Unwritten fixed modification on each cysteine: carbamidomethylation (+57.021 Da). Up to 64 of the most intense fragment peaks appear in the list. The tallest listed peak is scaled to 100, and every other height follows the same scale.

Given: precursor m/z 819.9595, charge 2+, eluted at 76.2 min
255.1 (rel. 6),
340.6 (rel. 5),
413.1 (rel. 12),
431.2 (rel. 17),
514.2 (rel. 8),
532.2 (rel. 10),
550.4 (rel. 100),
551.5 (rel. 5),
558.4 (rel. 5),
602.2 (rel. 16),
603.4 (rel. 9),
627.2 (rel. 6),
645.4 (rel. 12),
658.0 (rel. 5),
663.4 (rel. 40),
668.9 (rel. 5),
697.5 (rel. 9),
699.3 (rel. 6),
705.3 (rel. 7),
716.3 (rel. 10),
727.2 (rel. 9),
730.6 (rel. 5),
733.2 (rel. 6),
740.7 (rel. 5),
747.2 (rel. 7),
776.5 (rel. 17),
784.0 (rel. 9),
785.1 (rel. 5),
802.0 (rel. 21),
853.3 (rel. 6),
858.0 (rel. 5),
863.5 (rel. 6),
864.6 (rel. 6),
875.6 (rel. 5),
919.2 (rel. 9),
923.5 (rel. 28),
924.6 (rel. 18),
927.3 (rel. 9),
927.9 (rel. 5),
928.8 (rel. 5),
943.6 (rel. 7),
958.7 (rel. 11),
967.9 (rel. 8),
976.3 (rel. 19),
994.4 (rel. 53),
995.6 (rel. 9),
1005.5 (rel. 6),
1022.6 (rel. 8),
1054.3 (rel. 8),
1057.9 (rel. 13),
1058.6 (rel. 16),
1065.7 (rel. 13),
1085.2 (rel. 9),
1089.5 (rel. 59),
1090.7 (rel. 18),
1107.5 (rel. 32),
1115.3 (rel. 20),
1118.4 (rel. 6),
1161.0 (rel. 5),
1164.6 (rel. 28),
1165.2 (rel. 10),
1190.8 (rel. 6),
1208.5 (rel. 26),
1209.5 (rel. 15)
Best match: TGSGKTIAFLLPMFR [0.99]
Modifications: none
Molecular formula: C76H123N19O19S
Error: +4.9 ppm
Explained intensity: 62%
Cleavages seen: 9 of 14
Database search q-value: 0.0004
Neutral mass: 1637.904 Da
Stretches of unproven order: T1-S3, P12-R15
Annotation:
m/z 550.4: y4
m/z 663.4: y5
m/z 776.5: y6
m/z 923.5: y7
m/z 994.4: y8
m/z 1107.5: y9
m/z 1208.5: y10
m/z 668.9: y11 2+
m/z 697.5: y12 2+
m/z 431.2: b5
m/z 532.2: b6
m/z 716.3: b8
m/z 863.5: b9
m/z 976.3: b10
m/z 1089.5: b11
m/z 1190.8: y10-H2O
m/z 413.1: b5-H2O
m/z 514.2: b6-H2O
m/z 627.2: b7-H2O
m/z 699.3: b8-NH3
m/z 645.4: b7 or y5-H2O
m/z 551.5: y4 isotope
m/z 924.6: y7 isotope
m/z 995.6: y8 isotope
m/z 1090.7: b11 isotope
m/z 1209.5: y10 isotope

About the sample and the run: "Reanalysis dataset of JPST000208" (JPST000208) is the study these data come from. organism=Homo sapiens. Sample details: material: cultured cells; health: colorectal cancer; mixed cell lines: SW480 (non-metastatic) and SW620 (metastatic). Enzymatic digestion was performed using trypsin. Data were collected on LTQ Orbitrap Velos. Fragments were measured at unit resolution, so match them within 0.5 m/z.